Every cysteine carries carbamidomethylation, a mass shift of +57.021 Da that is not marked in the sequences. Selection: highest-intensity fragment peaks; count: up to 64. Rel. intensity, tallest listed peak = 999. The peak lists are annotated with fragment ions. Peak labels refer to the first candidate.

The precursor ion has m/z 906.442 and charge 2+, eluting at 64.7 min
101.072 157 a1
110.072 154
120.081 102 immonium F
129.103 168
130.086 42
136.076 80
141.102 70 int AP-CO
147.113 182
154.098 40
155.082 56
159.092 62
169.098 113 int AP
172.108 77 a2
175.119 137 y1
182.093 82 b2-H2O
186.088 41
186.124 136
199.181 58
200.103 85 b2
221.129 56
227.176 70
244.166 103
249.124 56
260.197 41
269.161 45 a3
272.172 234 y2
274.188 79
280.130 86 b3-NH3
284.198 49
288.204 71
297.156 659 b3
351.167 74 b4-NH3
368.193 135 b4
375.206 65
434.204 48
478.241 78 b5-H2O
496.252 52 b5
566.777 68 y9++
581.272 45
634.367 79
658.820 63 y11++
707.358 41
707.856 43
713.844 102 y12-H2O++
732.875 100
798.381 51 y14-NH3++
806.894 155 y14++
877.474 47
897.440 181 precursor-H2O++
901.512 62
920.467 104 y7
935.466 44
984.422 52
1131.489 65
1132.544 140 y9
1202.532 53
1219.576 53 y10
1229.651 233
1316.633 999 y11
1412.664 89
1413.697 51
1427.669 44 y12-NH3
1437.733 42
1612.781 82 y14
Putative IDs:
  QAPAQPSPDMFQLEPR	99%
Mods: none
Matched intensity: 61%
Bonds covered: 9 of 15
Neutral mass: 1810.869 Da
Residues the ladder does not order: Q1-A2, P8-D9, M10-E14
Another precursor seems to contribute: TFANFPSGSPVSASTLAR, 2+, precursor 905.46. Ions: b2 249.124, b4 434.204, b5 581.272, y9 901.512, y13 1229.651

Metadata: This one is from Homo sapiens. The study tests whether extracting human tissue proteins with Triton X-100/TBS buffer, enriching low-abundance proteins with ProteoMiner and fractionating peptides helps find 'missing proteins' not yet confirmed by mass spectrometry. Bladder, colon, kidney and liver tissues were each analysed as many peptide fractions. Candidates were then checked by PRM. Recorded for this sample: material: kidney tissue; method: LC-MS/MS, Q Exactive HF. Fragmentation = HCD.